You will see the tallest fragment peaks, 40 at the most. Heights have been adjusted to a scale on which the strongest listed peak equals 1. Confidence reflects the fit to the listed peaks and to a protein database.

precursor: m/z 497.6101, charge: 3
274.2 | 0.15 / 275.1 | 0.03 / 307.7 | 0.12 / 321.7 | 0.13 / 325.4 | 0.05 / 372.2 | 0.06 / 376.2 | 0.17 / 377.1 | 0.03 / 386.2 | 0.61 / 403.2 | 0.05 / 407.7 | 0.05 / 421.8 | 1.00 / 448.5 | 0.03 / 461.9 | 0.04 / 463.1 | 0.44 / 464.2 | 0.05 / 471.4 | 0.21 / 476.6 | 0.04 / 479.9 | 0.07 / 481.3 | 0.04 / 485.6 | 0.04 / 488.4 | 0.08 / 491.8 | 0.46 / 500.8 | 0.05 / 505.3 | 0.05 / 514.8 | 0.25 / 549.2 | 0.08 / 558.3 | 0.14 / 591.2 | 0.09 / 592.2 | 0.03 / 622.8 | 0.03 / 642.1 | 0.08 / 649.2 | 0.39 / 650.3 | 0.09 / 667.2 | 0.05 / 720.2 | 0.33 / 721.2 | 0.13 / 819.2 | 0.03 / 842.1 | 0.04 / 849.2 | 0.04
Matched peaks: {"b5^2": 421.8, "b4^2": 386.2, "parent-H2O^3": 491.8, "y2": 463.1, "y3": 649.2, "y4": 720.2, "b6^2": 514.8, "y1": 376.2, "b7^2 or y7-H2O^2": 558.3, "y4 13C": 721.2, "b3^2": 321.7, "y3 13C": 650.3, "b3": 642.1, "b7-H2O^2": 549.2, "b2": 505.3, "y2 13C": 464.2, "b5": 842.1, "y5": 849.2, "y1 13C": 377.1}
Top candidate: (tmt)-QFHEAWSK(tmt)
Conf.: very high, 98%
Theoretical neutral mass: 1489.8083 Da
Mass error: +0.1 ppm
Share of listed intensity explained: 77%
Bonds covered: 6 of 7
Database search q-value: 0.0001
From protein: Dystonin (Dst, Q91ZU6)
Position in protein: 6530-6537
Precursor neutral mass: 1489.808 Da
Order not shown by the fragments: Q1-F2

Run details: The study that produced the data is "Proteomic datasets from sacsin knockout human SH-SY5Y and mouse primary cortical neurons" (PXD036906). Taxonomy: Mus musculus. Peptides were generated by digestion with trypsin. MS2 fragmentation method: CID. MS2 resolution: low (0.5 m/z tolerance).